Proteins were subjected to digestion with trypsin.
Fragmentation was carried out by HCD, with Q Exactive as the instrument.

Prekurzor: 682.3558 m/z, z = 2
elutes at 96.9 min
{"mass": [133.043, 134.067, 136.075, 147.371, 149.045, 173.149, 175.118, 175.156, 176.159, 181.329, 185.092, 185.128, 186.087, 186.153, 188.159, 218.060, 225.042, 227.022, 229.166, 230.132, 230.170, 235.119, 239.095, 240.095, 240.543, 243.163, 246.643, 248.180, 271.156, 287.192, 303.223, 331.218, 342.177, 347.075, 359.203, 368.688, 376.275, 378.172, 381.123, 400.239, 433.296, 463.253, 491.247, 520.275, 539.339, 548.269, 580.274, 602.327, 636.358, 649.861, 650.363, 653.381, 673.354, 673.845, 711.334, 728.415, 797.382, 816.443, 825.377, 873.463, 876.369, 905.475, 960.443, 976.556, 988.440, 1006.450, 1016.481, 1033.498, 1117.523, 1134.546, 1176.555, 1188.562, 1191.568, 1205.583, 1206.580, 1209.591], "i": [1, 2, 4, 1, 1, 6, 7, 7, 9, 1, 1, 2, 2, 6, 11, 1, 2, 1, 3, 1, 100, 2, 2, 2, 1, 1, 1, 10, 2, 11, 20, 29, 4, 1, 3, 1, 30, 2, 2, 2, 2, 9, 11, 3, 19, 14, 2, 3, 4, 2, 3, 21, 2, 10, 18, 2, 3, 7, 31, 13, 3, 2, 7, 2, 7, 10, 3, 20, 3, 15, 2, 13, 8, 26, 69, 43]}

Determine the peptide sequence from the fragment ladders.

The precursor sits at m/z 682.3558 with charge 2+, so the neutral mass is 1362.697 Da.

y ladder from the C-terminus, baseline water + proton = 19.018:
y1 376.275: +357.257 = K(+229.16)
y2 539.339: +163.064 = Y
y3 653.381: +114.042 = N
y4 816.443: +163.062 = Y
y5 873.463: +57.020 = G
y6 1033.498: +160.035 = C(+57.02)
What remains between the final y ion and the whole peptide (MH+)? 330.21 = T with the terminal +229.16

Reading from the N-terminal end, the b series starts at a proton (1.007):
b1 331.218: +330.211 = T with the terminal +229.16
b2 491.247: +160.029 = C(+57.02)
b3 548.269: +57.022 = G
b4 711.334: +163.065 = Y
b5 825.377: +114.043 = N
b6 988.440: +163.063 = Y
From the final b ion to the whole peptide (MH+ minus water): 357.25 = K(+229.16)

The peptide that matches is (+229.16)-TC(+57.02)GYNYK(+229.16), with a calculated mass of 1362.701 Da.

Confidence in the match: firm, 99%
Annotation: y1 at 376.275 | y2 at 539.339 | y3 at 653.381 | y4 at 816.443 | y5 at 873.463 | y6 at 1033.498 | b1 at 331.218 | b2 at 491.247 | b3 at 548.269 | b4 at 711.334 | b5 at 825.377 | b6 at 988.440 | y3-NH3 at 636.358 | a1 at 303.223 | a2 at 463.253 | a3 at 520.275 | a5 at 797.382 | a6 at 960.443 | precursor-H2O++ at 673.354 | precursor-NH3++ at 673.845 | internal C(+57.02)GY at 381.123 | immonium C(cam) at 133.043 | immonium Y at 136.075 | whole tag at 230.170